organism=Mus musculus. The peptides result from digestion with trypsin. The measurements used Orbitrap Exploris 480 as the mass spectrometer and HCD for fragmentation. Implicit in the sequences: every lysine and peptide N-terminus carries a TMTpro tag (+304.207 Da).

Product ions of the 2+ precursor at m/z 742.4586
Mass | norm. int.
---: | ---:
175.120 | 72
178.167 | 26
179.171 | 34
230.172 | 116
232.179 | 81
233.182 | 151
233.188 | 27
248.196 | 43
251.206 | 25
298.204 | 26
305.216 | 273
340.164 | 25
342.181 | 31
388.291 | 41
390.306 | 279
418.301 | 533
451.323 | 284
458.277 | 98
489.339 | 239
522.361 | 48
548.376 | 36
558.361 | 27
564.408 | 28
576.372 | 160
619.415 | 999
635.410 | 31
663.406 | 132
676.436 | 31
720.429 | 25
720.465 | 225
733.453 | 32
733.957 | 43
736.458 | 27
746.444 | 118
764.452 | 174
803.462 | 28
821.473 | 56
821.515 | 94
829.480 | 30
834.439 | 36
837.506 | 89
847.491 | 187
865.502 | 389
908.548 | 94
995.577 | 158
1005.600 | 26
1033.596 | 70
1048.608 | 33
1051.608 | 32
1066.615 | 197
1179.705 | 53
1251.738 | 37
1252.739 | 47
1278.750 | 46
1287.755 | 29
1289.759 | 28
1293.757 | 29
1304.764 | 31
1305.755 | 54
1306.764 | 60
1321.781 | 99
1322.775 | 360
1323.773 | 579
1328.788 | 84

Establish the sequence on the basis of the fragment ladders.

The uncharged mass of the precursor at m/z 742.4586 (2+) is 1482.903 Da.

For the y series, read from the C-terminus and start from water plus a proton (19.018):
y1 451.323: +432.305 = K(+304.21)
y2 522.361: +71.038 = A
y3 619.415: +97.054 = P
y4 720.465: +101.050 = T
y5 821.515: +101.050 = T
y6 908.548: +87.033 = S
y7 995.577: +87.029 = S
y8 1066.615: +71.038 = A
From the end of the y ladder to the whole peptide (MH+): 417.29 = L/I with the terminal +304.21

b series, reading in from the N-terminus, initial value a proton (1.007):
b1 418.301: +417.294 = L/I with the terminal +304.21
b2 489.339: +71.038 = A
b3 576.372: +87.033 = S
b4 663.406: +87.034 = S
b5 764.452: +101.046 = T
b6 865.502: +101.050 = T
b8 1033.596: +168.094 = a gap that could be A + P
Delta (MH+ - H2O - last b): 432.30 = K(+304.21)

The peptide comes out as IASSTTPAK, calculated mass 1482.890 Da. The masses do not tell L from I, so that choice is not read from the ladders.

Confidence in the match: 0.99
Ions assigned: 451.323 = y1, 522.361 = y2, 619.415 = y3, 720.465 = y4, 821.515 = y5, 908.548 = y6, 995.577 = y7, 1066.615 = y8, 418.301 = b1, 489.339 = b2, 576.372 = b3, 663.406 = b4, 764.452 = b5, 865.502 = b6, 1033.596 = b8, 1048.608 = y8-H2O, 558.361 = b3-H2O, 746.444 = b5-H2O, 847.491 = b6-H2O, 390.306 = a1, 548.376 = a3, 635.410 = a4, 736.458 = a5, 837.506 = a6, 1005.600 = a8, 733.453 = precursor-H2O++, 305.216 = tag ion, 733.957 = precursor-H2O++ iso1